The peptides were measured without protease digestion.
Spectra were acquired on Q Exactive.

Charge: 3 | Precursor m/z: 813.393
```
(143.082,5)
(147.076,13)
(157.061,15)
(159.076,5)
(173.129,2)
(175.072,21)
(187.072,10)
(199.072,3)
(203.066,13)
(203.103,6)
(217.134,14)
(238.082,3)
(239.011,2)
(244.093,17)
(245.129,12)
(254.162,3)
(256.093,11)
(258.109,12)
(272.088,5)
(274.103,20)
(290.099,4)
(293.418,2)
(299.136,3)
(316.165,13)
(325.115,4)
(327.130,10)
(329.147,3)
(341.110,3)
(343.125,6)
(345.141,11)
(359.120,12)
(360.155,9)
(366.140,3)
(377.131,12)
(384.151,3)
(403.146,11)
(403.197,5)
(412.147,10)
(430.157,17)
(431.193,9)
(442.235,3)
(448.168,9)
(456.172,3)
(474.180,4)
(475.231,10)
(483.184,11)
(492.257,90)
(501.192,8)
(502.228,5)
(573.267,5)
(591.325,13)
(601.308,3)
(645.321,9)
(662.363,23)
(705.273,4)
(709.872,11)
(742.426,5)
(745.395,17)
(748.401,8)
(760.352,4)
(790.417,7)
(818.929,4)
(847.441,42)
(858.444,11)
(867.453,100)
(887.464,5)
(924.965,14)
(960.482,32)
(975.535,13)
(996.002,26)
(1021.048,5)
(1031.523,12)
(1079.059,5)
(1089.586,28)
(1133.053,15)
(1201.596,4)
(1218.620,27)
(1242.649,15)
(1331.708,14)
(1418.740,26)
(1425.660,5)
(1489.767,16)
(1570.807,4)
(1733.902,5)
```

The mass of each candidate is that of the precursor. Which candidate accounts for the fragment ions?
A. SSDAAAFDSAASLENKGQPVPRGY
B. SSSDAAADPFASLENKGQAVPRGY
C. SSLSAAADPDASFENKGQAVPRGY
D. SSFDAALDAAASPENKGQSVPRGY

Answer: B
b and y ions matched: 4 for A, 24 for B, 9 for C and 4 for D.

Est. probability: 99%
Peak identities:
  492.257 y4
  591.325 y5
  662.363 y6
  790.417 y7
  847.441 y8
  975.535 y9
  1089.586 y10
  1218.620 y11
  1331.708 y12
  1418.740 y13
  709.872 y13++
  1489.767 y14
  745.395 y14++
  818.929 y15++
  1733.902 y16
  867.453 y16++
  924.965 y17++
  960.482 y18++
  996.002 y19++
  1031.523 y20++
  175.072 b2
  377.131 b4
  448.168 b5
  705.273 b8
  475.231 y4-NH3
  1201.596 y11-NH3
  601.308 y11-NH3++
  858.444 y16-H2O++
  157.061 b2-H2O
  244.093 b3-H2O
  359.120 b4-H2O
  430.157 b5-H2O
  501.192 b6-H2O
  147.076 a2
  143.082 internal-AA
  159.076 internal-AS
  187.072 internal-DA
  203.066 internal-SD
  217.134 internal-PF-CO
  245.129 internal-PF
  254.162 internal-PR
  256.093 internal-SDA-H2O
  258.109 internal-DAA
  272.088 internal-SSD-H2O
  274.103 internal-SDA
  290.099 internal-SSD
  316.165 internal-PFA
  329.147 internal-DAAA
  345.141 internal-SDAA
  360.155 internal-DPF
  403.197 internal-PFAS
  431.193 internal-ADPF
  645.321 internal-PFASLE